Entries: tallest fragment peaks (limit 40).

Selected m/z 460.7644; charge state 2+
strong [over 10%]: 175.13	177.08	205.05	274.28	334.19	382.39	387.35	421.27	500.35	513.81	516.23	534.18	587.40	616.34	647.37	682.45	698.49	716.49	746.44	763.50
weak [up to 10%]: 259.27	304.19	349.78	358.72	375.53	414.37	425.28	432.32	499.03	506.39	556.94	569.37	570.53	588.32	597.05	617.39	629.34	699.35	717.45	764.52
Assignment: GFESLIVR (very strong, 99%)
PTMs: none
Mass error: +1.7 ppm
Cleavages seen: 7 of 7
Order not fixed by the main ion series: none
Ions assigned: y1 (175.13) | a2 (177.08) | b2 (205.05) | y2 (274.28) | b3 (334.19) | y6-H2O^2+ (349.78) | y6^2+ (358.72) | y3 (387.35) | b4 (421.27) | y7^2+ (432.32) | y4 (500.35) | b5-H2O (516.23) | b5 (534.18) | y5-H2O (569.37) | y5 (587.40) | y5 13C (588.32) | b6-H2O (629.34) | b6 (647.37) | y6-H2O (698.49) | y6 (716.49) | y6 13C (717.45) | b7 (746.44)

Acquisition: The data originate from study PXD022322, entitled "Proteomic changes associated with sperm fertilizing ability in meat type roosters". The sample was prepared from Gallus gallus. Experimental condition: material: spermatozoa. Protease: trypsin. Source instrument: LTQ Orbitrap Velos. Fragment masses are of low resolution, good to about 0.5 m/z.